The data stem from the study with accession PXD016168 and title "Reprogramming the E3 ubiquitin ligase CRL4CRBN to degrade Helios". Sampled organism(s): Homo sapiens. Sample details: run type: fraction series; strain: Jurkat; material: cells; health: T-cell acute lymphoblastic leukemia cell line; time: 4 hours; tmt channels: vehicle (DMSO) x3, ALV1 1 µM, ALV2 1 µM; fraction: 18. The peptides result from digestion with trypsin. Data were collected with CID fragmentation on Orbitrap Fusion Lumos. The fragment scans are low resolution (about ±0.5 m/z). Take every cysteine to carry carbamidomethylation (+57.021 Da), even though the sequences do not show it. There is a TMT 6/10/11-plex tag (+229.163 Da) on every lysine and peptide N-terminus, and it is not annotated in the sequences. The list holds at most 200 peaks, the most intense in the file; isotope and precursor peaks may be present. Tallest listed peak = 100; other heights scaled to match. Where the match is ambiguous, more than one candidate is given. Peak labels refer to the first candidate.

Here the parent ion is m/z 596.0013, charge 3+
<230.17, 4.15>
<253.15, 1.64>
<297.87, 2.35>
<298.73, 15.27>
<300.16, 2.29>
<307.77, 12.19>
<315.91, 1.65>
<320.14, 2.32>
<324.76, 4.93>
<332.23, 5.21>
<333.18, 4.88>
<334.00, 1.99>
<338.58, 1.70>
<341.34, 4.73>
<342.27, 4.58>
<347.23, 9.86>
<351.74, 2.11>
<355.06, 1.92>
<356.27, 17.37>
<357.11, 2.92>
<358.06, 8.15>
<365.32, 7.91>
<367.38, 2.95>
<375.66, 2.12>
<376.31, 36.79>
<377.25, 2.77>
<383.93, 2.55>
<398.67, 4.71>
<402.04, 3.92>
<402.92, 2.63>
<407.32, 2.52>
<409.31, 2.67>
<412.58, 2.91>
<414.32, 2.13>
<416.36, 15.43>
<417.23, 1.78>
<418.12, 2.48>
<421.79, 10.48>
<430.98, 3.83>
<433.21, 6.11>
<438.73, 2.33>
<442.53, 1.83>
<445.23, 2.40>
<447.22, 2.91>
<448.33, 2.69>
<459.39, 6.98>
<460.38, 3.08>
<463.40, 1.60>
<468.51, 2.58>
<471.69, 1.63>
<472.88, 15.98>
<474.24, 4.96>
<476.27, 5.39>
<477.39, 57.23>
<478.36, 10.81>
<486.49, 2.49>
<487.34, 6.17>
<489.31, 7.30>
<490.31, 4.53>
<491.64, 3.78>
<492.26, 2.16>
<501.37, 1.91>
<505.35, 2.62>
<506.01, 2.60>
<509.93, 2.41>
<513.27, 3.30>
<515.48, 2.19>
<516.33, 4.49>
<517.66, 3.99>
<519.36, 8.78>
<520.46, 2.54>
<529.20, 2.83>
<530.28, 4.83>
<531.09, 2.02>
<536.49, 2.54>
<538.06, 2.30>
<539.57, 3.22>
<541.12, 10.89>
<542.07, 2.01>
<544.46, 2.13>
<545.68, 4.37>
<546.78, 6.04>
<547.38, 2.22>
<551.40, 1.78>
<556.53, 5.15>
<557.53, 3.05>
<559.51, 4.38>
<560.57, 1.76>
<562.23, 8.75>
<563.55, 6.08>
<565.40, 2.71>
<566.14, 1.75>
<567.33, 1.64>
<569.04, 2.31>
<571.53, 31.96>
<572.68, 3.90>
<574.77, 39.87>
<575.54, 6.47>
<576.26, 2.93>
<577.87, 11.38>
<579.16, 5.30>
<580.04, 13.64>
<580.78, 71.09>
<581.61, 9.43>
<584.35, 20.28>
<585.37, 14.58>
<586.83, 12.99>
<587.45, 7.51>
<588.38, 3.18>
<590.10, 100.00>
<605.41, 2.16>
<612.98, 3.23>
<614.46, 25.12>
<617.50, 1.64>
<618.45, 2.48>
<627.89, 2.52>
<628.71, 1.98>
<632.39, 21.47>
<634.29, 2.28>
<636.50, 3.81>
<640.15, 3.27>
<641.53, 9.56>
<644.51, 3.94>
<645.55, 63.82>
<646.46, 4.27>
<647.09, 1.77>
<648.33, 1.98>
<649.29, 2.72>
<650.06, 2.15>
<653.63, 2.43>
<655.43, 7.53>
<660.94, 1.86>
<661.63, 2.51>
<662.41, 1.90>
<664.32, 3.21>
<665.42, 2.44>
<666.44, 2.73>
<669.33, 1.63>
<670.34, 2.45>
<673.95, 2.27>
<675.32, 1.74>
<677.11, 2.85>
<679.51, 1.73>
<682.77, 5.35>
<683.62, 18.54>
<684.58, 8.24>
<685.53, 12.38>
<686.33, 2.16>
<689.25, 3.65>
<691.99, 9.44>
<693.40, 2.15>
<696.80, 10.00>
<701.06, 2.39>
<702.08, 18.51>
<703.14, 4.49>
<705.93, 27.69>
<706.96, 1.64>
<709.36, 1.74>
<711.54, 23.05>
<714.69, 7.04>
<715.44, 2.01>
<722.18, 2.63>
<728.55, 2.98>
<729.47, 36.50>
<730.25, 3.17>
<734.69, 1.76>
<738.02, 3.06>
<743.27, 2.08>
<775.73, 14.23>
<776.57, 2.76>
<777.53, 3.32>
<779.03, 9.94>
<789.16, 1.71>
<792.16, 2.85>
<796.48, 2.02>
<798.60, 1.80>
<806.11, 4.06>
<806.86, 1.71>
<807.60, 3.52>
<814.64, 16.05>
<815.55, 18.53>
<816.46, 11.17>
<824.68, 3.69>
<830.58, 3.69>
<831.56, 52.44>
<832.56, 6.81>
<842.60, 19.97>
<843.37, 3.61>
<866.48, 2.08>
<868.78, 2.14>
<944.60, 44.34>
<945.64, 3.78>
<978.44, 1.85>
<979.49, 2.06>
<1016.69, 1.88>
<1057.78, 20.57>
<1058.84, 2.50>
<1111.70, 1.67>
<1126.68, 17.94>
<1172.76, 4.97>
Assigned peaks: 376.31 y1 +K; 477.39 y2 +T; 614.46 y3 +H; 307.77 y3(2+); 729.47 y4 +S(+27.99); 842.60 y5 +L; 421.79 y5(2+); 571.53 y7(2+) +WL; 516.33 b3 +NTA; 645.55 b4 +E; 831.56 b5 +W; 416.36 b5(2+); 944.60 b6 +L; 472.88 b6(2+); 1057.78 b7 +L; 1172.76 b8 +S(+27.99); 586.83 b8(2+); 705.93 b10(2+) +HT; 711.54 y4-H2O; 577.87 b8-H2O(2+); 590.10 precursor-H2O(3+); 377.25 y1 isotope; 646.46 b4 isotope; 832.56 b5 isotope; 945.64 b6 isotope; 1058.84 b7 isotope
Best hit: NTAEWLLS(+27.99)HTK
Posterior probability: 0.90
Formula: C75[13C]8H130N18[15N]2O23 | Calculated monoisotopic mass: 1784.9827 Da | Explained intensity: 42% | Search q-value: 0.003 | Protein: Purine nucleoside phosphorylase (PNP, P00491) | Residues: 12-22 | Species: Homo sapiens | Residues whose order the peaks leave open: N1-A3